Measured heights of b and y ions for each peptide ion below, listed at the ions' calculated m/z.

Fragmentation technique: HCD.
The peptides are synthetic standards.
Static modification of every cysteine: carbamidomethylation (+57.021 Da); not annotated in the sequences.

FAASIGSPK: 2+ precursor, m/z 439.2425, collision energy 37
147.1128|33 y1+
219.1128|50 b2+
244.1656|100 y2+
290.1499|5 b3+
331.1976|16 y3+
388.2191|21 y4+
501.3031|15 y5+
588.3351|20 y6+
659.3723|36 y7+
730.4094|21 y8+

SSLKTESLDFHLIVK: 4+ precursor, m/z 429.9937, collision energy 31
147.1128|100 y1+
175.0713|40 b2+
246.1812|49 y2+
305.2078|30 y5++
359.2653|24 y3+
378.7420|66 y6++
416.2504|10 b4+
436.2554|47 y7++
472.3493|38 y4+
477.2732|25 y12+++
492.7975|15 y8++
514.9678|6 y13+++
543.9785|23 y14+++
600.8348|8 y10++
609.4083|40 y5+
623.3091|8 b11++
646.3406|12 b6+
651.3586|36 y11++
715.4061|26 y12++
756.4767|19 y6+
871.5036|44 y7+
984.5877|8 y8+
1071.6198|31 y9+

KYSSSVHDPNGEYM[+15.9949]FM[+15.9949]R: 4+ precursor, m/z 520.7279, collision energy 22
175.1190|4 y1+
235.1150|3 y3++
308.6327|12 y4++
322.1544|8 y2+
372.5087|1 b10+++
390.1644|35 y5++
391.5159|2 b11+++
395.1981|1 b7++
434.5301|5 b12+++
452.7116|5 b8++
454.6857|1 y6++
469.2228|49 y3+
483.1964|1 y7++
488.8845|4 b13+++
501.2380|1 b9++
537.8963|12 b14+++
553.2617|2 b5+
558.2595|14 b10++
586.7702|32 b11++
588.7443|1 y9++
616.2582|38 y4+
646.2578|1 y10++
651.2914|100 b12++
732.8231|36 b13++
779.3215|22 y5+
806.3408|6 b14++
904.4159|3 b8+

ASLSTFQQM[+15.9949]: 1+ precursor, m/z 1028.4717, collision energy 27
166.0532|39 y1+
272.1605|10 b3+
294.1118|100 y2+
359.1925|8 b4+
422.1704|87 y3+
460.2402|11 b5+
569.2388|68 y4+
607.3086|20 b6+
670.2865|32 y5+
735.3672|38 b7+
757.3185|16 y6+
863.4258|37 b8+
870.4026|21 y7+

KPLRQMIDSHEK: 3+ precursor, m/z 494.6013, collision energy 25
147.1128|5 y1+
226.1550|1 b2+
248.1737|1 b4++
250.6268|1 y4++
276.1554|3 y2+
312.2030|1 b5++
339.2391|1 b3+
364.6823|1 y6++
377.7233|1 b6++
413.2143|1 y3+
430.2025|1 y7++
434.2653|2 b7++
491.7787|6 b8++
494.2318|53 y8++
500.2463|7 y4+
535.2948|1 b9++
572.2824|1 y9++
603.8242|4 b10++
615.2733|3 y5+
628.8244|5 y10++
668.3455|13 b11++
677.3508|100 y11++
728.3574|1 y6+
754.4393|1 b6+
859.3978|1 y7+
982.5502|1 b8+
1069.5823|1 b9+

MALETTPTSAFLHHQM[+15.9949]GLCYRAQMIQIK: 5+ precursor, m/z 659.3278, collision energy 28
147.1128|50 y1+
203.0849|85 b2+
260.1969|24 y2+
316.1689|45 b3+
445.2115|14 b4+
546.2592|23 b5+
631.6479|16 y15+++
647.3069|18 b6+
677.3342|30 y16+++
715.0289|10 y17+++
764.0517|17 y18+++
787.7308|32 y19+++
814.4095|26 y13++
816.7415|75 y20+++
833.4063|19 b15++
850.4240|63 y21+++
878.4388|41 y14++
882.7749|100 y22+++
916.4575|26 y23+++
932.4393|12 b9+
946.9683|41 y15++
950.1400|15 y24+++
1015.4977|41 y16++

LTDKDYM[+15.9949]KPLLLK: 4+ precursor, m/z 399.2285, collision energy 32
147.1128|96 y1+
187.1441|25 y3++
215.1390|9 b2+
260.1969|57 y2+
292.2125|37 y5++
356.2600|4 y6++
373.2809|36 y3+
422.2493|4 y10+++
429.7777|5 y7++
442.1969|18 b7++
458.2609|4 b4+
460.5916|5 y11+++
486.3650|20 y4+
506.2444|1 b8++
511.3094|6 y8++
554.7708|4 b9++
568.8228|10 y9++
573.2878|1 b5+
583.4178|100 y5+
611.3128|4 b10++
632.8703|11 y10++
667.8549|1 b11++
690.3838|6 y11++
711.5127|15 y6+
858.5481|2 y7+
883.3866|1 b7+
1011.4816|2 b8+
1021.6115|2 y8+
1108.5343|1 b9+
1136.6384|2 y9+
1221.6184|1 b10+

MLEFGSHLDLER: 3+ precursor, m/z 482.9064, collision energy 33
175.1190|35 y1+
245.1318|31 b2+
304.1616|8 y2+
374.1744|6 b3+
391.7114|59 y6++
417.2456|42 y3+
435.2274|22 y7++
463.7382|55 y8++
532.2725|56 y4+
537.2723|100 y9++
601.7936|46 y10++
645.3566|60 y5+
658.3357|29 y11++
782.4155|24 y6+
869.4476|10 y7+
926.4690|31 y8+
1073.5375|14 y9+
1202.5801|2 y10+

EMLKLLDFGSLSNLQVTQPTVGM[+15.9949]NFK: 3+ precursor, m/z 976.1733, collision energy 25
147.1128|2 y1+
261.0904|4 b2+
294.1812|2 y2+
374.1744|3 b3+
408.2242|3 y3+
455.2286|12 y8++
502.2694|2 b4+
519.2579|1 y9++
555.2595|2 y4+
567.7968|1 b10++
569.7817|1 y10++
612.2810|19 y5+
615.3535|4 b5+
667.8549|2 b12++
683.3452|3 y12++
711.3494|7 y6+
724.8763|4 b13++
728.4375|10 b6+
781.4183|15 b14++
812.3971|4 y7+
843.4645|9 b7+
845.4476|23 b15++
894.9819|9 b16++
909.4499|100 y8+
945.5057|3 b17++
968.9935|1 y18++
990.5328|6 b8+
1009.5350|2 b18++
1037.5084|8 y9+
1047.5543|3 b9+
1134.5863|6 b10+
1138.5562|40 y10+
1156.5833|1 y21++
1237.6245|18 y11+
1247.6704|7 b11+
1334.7024|4 b12+
1365.6831|10 y12+
1448.7454|6 b13+
1478.7672|2 y13+
1561.8295|5 b14+
1679.8422|1 y15+
1689.8881|3 b15+
1788.9564|2 b16+
1890.0042|1 b17+